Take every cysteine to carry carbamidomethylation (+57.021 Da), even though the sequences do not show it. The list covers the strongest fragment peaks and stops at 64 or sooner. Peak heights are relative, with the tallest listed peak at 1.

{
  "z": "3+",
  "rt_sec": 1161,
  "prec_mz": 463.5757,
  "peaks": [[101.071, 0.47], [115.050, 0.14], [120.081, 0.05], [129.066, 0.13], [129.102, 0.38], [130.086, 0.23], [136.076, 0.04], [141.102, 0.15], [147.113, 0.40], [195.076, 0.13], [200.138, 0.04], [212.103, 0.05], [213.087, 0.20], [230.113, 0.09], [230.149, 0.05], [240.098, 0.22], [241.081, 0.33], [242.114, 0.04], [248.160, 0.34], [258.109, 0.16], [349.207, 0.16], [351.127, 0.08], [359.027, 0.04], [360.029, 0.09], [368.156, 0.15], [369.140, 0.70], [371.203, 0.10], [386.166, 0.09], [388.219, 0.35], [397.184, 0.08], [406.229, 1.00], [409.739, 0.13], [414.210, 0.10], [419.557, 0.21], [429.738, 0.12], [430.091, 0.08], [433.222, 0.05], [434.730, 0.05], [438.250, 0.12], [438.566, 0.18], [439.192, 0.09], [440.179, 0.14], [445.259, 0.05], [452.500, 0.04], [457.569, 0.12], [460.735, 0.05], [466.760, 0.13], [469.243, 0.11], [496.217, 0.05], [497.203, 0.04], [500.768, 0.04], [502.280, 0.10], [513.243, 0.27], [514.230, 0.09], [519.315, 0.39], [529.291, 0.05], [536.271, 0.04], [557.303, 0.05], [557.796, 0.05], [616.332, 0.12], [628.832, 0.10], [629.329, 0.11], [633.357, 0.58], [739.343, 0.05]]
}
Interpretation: QEQAGK[+114.0429]NLGTTK
Assignment confidence: confident
Formula: C56H97N19O22; Intensity explained: 74%; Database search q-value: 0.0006; Protein: Adenylosuccinate synthetase isozyme 2 (Adss2, P46664); Protein positions: 152-163; Neutral mass: 1387.705 Da; Residues whose order the peaks leave open: Q1-E2
Labelled peaks:
101.07,a1
129.07,internal AG
129.10,y1-H2O
130.09,y1-NH3
147.11,y1
230.11,a2
230.15,y2-H2O
240.10,b2-H2O
241.08,b2-NH3
248.16,y2
258.11,b2
349.21,y3
368.16,b3-H2O
369.14,b3-NH3
371.20,internal AGK[+114.0429]
386.17,b3
388.22,y4-H2O
406.23,y4
414.21,internal GK[+114.0429]N
429.74,y7-NH3²⁺
438.25,y7²⁺
439.19,b4-H2O
440.18,b4-NH3
457.57,precursor-H2O³⁺
466.76,y8²⁺
496.22,b5-H2O
497.20,b5-NH3
502.28,y9²⁺
514.23,b5
519.32,y5
557.30,y10-H2O²⁺
557.80,y10-NH3²⁺
616.33,y6-NH3
633.36,y6
739.34,b6-NH3

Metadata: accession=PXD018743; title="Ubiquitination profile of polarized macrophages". Sample from Mus musculus. Sample conditions: material: macrophages; treatment: interleukin-4; extract: K-ε-GG ubiquitin remnant peptide enrichment. The protein sample was treated with trypsin for digestion. Instrument = Q Exactive; fragmentation = HCD.